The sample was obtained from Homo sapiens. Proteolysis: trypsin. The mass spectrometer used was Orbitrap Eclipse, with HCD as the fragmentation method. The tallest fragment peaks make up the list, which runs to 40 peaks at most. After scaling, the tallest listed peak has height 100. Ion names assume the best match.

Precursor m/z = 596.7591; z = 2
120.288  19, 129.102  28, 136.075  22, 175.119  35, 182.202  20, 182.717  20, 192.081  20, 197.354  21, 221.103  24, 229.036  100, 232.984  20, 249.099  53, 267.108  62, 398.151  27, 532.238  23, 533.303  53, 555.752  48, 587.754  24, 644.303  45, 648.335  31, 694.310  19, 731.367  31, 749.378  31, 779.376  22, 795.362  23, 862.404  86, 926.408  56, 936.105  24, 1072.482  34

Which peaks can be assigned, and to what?
y1+ +R at 175.119, y5+ at 533.303, y6+ +D at 648.335, y7+ +M[+15.9949] at 795.362, y8+ +M at 926.408, y9++ +H at 532.238, b2+ +EH at 267.108, b3+ +M at 398.151, y7-CH4SO+ at 731.367, y8-CH4SO+ at 862.404, b2-H2O+ at 249.099, parent-H2O++ at 587.754

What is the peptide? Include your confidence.
EHMM[+15.9949]DGVTTR
Conf.: 95%

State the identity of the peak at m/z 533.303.
Ion: y5+. m/z: 533.303. Corresponds to the last 5 residues (GVTTR), charge 1+.

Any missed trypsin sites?
Missed cleavages: none.

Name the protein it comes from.
Protein kinase C alpha type (PRKCA, P17252), residues 487 to 496.